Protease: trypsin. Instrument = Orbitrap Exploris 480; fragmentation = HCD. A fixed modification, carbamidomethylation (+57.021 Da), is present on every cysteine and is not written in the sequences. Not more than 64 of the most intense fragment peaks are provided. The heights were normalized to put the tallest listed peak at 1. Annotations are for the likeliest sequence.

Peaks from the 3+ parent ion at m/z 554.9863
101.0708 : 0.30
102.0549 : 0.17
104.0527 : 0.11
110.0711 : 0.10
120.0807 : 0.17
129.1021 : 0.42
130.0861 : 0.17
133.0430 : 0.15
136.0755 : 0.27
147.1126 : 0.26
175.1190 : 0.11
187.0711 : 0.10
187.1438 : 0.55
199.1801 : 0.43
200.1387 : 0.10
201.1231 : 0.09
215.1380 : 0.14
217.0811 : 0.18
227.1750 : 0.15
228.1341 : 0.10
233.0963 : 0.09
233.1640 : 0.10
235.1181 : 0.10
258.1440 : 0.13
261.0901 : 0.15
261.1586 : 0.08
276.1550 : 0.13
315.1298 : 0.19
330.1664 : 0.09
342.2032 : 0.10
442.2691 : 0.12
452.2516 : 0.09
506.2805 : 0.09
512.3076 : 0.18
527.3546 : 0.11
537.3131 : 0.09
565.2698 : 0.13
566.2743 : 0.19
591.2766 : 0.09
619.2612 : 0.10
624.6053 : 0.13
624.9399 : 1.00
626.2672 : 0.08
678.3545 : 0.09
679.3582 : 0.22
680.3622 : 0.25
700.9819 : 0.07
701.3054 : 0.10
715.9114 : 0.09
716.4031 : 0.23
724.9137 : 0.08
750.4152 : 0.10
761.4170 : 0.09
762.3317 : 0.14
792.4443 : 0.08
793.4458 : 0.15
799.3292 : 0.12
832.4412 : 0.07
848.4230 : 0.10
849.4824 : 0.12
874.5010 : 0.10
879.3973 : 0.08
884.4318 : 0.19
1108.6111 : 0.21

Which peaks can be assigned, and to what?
{"y1": 175.1190, "y6": 761.4170, "y7": 874.5010, "y8++": 506.2805, "y9": 1108.6111, "y12++": 724.9137, "b2": 215.1380, "b4": 442.2691, "y3-NH3++": 200.1387, "y12-H2O++": 715.9114, "y12-NH3++": 716.4031, "a2": 187.1438, "Imm-Q": 101.0708, "Imm-E": 102.0549, "Imm-H": 110.0711}

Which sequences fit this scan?
1. TIQVIPHITDEIKR, near certain, 99%

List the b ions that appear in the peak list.
b2 and b4.

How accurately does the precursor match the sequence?
Expected m/z 554.9894; deviation -5.6 ppm.

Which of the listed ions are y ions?
y1, y6, y7, y8, y9 and y12.